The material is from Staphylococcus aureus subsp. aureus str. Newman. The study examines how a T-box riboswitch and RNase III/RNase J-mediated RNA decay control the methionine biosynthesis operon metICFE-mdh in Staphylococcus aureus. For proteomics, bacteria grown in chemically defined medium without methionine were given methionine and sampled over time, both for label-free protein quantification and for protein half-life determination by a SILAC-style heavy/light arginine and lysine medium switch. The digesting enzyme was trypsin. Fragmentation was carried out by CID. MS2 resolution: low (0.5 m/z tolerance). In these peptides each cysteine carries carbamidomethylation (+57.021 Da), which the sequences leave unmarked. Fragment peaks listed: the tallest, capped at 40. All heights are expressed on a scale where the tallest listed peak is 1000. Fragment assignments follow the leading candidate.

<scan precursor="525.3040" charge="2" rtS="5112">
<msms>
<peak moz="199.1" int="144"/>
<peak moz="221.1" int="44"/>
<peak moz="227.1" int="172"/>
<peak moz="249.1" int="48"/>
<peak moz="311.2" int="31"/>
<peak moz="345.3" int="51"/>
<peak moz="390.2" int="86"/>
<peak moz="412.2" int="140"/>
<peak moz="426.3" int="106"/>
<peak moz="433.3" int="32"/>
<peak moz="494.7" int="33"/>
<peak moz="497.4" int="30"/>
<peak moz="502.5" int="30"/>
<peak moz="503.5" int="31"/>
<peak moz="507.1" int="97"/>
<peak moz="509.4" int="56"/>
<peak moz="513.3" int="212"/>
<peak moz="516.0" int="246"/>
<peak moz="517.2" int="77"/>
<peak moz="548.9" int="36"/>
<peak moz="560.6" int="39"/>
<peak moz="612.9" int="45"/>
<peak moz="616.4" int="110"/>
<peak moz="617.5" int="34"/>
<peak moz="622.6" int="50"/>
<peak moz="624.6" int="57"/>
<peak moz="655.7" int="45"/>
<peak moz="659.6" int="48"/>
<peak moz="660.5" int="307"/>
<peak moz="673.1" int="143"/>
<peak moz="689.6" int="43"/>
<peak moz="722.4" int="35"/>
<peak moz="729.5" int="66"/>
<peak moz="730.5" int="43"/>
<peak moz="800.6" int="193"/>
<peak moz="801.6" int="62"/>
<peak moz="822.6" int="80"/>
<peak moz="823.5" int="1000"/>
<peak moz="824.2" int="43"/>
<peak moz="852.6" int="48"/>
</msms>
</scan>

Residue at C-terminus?
The residue is arginine (R).

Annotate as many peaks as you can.
426.3 = y4, 513.3 = y5, 660.5 = y6, 823.5 = y7, 412.2 = y7++, 227.1 = b2, 390.2 = b3, 199.1 = a2

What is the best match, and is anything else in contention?
* LLYFSGAIR(+10) | 98%